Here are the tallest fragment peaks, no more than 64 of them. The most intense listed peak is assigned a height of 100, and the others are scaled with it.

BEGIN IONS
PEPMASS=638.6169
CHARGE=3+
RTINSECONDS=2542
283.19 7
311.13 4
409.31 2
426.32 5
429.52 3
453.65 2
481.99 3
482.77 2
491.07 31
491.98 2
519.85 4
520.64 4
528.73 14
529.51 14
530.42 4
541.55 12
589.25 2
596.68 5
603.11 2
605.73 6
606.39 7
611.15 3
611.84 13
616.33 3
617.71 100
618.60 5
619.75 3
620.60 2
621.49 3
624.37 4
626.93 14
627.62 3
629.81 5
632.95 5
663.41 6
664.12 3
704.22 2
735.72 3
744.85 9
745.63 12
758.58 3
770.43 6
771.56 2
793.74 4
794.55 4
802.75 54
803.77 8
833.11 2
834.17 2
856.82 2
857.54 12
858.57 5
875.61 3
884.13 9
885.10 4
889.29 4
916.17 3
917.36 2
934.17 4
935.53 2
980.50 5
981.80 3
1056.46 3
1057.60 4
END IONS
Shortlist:
* M(+15.99)YDYDETPINDGHSLK - highly likely
PTMs: oxidation on M1
Formula: C82H120N20O31S
Monoisotopic mass: 1912.8149 Da
Matched intensity: 32%
Bond coverage: 7 of 15
Order not shown by the fragments: E6-T7, P8-I9, N10-K16
Peaks accounted for: [(770.43, "y7"), (980.50, "y9"), (491.07, "y9^2"), (663.41, "y12^2"), (744.85, "y13^2"), (802.75, "y14^2"), (884.13, "y15^2"), (311.13, "b2"), (426.32, "b3"), (589.25, "b4"), (704.22, "b5"), (283.19, "a2"), (541.55, "y5 or y10^2"), (771.56, "y7 isotope")]

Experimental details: Seven gut bacterial species were grown in YCFA medium with wheat straw fiber or fructose as single cultures, pairwise cultures and four-member consortia to test how community partners reshape each species' proteome. Cell pellets and culture supernatants were profiled by GeLC-MS/MS or fractionated shotgun proteomics. Proteolytic enzyme: trypsin. Peptides were fragmented with CID. Low-resolution MS/MS; allow 0.5 m/z on fragment masses.